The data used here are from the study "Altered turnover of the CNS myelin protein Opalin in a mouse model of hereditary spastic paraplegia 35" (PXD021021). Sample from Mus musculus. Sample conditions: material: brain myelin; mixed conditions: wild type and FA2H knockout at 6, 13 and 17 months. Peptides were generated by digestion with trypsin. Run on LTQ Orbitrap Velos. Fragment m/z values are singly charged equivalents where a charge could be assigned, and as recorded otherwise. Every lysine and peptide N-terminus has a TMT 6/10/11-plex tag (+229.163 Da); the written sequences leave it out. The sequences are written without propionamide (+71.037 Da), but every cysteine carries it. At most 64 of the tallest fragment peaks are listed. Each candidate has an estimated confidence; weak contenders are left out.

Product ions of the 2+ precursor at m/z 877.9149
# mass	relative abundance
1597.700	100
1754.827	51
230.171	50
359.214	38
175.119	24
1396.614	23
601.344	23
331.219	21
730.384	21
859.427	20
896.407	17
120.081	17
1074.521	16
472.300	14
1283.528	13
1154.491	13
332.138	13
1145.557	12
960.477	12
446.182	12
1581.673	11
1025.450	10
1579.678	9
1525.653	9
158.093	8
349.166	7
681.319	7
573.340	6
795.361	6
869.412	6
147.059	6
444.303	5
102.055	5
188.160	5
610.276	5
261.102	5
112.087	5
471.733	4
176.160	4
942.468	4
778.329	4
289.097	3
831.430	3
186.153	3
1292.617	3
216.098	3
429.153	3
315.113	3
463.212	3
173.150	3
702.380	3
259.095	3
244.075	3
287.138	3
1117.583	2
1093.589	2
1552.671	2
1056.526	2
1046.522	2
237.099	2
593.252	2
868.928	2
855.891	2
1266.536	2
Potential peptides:
1. ELEEETNAFNCR | 99%
Molecular formula: C70[13C]4H116N19[15N]O27S
Precursor mass error: +0.5 ppm
Share of listed intensity explained: 74%
Bond coverage: 11 of 11
Source protein: Septin-8 (Septin8, Q8CHH9)
Location: 390-401
Organism: Mus musculus
Observed mass: 1753.815 Da
Residues the ladder does not order: none
Fragment ions: 175.12: y1, 349.17: y2, 463.21: y3, 610.28: y4, 681.32: y5, 795.36: y6, 896.41: y7, 1025.45: y8, 1154.49: y9, 1283.53: y10, 1396.61: y11, 359.21: b1, 472.30: b2, 601.34: b3, 730.38: b4, 859.43: b5, 960.48: b6, 1074.52: b7, 1145.56: b8, 1292.62: b9, 158.09: y1-NH3, 332.14: y2-NH3, 446.18: y3-NH3, 593.25: y4-NH3, 778.33: y6-NH3, 942.47: b6-H2O, 331.22: a1, 444.30: a2, 573.34: a3, 831.43: a5, 1046.52: a7, 869.41: precursor-NH3²⁺, 1754.83: precursor, 216.10: internal TN, 259.10: internal EE, 261.10: internal NC-CO, 287.14: internal TNA, 289.10: internal NC, 102.06: imm(E), 112.09: imm(R-NH3), 120.08: imm(F), 230.17: whole tag